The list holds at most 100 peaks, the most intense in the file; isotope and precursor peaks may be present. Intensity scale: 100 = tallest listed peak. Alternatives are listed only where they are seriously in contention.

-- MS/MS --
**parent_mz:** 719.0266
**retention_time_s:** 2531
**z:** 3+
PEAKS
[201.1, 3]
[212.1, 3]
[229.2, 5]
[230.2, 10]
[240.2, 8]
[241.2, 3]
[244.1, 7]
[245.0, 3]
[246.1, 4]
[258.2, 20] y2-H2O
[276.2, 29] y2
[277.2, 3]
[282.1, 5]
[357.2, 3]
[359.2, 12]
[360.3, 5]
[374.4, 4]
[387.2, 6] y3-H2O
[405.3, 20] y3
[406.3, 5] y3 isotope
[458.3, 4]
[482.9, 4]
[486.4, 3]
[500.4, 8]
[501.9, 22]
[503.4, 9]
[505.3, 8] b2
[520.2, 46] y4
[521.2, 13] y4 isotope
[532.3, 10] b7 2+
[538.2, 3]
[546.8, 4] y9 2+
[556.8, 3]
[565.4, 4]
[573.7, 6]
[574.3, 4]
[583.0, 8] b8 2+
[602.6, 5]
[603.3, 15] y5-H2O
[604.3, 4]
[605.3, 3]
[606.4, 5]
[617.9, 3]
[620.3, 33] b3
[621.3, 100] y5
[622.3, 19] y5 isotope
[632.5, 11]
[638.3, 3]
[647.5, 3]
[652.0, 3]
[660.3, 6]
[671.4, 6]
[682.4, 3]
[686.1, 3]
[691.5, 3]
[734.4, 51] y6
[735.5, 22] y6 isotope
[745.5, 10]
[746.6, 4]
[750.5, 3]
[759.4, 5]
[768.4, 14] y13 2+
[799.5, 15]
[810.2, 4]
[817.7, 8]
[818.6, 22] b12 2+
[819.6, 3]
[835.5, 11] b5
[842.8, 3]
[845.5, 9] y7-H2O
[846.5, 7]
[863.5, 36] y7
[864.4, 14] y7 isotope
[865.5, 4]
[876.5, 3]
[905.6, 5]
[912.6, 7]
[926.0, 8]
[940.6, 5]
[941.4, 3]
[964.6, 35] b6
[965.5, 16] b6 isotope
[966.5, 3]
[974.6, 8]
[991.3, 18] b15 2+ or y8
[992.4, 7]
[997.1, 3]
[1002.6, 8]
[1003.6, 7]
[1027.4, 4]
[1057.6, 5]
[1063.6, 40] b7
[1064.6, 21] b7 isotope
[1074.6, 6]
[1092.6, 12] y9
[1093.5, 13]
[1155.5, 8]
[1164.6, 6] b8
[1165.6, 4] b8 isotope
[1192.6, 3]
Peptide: [+304.2054]-SLDTNEVTQEITDETR
Confidence: very strong, 99%
Mods: an iTRAQ 8-plex tag on the N-terminus; Calculated monoisotopic mass: 2154.0595 Da; Mass error: -0.7 ppm; Bond coverage: 12 of 15; Protein match: Mitogen-activated protein kinase kinase kinase kinase (Map4k2, A6HZG5); Order taken from the database: S1-L2, T4-N5, T15-R16

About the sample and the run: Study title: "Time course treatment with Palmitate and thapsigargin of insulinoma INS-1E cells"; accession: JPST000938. The sample was sourced from Rattus rattus. Cleaved with trypsin. For these measurements the instrument was LTQ Orbitrap Velos and fragmentation was done by CID. Fragment tolerance: 0.5 m/z.